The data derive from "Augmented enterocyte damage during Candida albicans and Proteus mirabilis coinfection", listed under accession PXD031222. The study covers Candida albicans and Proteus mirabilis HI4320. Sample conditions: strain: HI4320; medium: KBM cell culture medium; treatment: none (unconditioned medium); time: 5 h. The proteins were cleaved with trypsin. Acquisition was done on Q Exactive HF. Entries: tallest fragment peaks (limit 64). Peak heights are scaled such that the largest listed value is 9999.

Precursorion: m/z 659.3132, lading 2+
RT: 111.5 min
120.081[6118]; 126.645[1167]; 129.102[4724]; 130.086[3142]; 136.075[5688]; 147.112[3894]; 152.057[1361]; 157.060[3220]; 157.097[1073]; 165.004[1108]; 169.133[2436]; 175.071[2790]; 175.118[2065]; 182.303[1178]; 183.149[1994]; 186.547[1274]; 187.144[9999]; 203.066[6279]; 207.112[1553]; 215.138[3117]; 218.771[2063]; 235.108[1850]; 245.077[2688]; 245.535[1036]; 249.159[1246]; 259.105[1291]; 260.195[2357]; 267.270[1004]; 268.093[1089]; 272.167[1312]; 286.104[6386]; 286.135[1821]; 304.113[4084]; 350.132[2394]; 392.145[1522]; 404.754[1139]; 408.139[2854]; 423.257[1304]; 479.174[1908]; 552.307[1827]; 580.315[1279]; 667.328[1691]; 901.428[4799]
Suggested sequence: SDTISFDEYLK
Posterior probability: 0.99
Competing matches: none found
Modified residues: none
Formula: C59H88N12O22
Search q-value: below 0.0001
Source protein: Glutamate--cysteine ligase (gshA, B4EUV9)
Organism: Proteus mirabilis
Residues whose order the peaks leave open: S1-D2, S5-F6
Fragment assignments: 147.112 [y1]; 260.195 [y2]; 423.257 [y3]; 552.307 [y4]; 667.328 [y5]; 901.428 [y7]; 203.066 [b2]; 304.113 [b3]; 129.102 [y1-18]; 130.086 [y1-17]; 286.104 [b3-18]; 175.071 [a2]; 187.144 [internal-TI-28]; 207.112 [internal-SF-28]; 215.138 [internal-TI]; 235.108 [internal-SF]; 245.077 [internal-DE]; 350.132 [internal-SFD]; 392.145 [internal-FDE]; 408.139 [internal-DEY]; 479.174 [internal-SFDE]; 120.081 [imm(F)]; 136.075 [imm(Y)]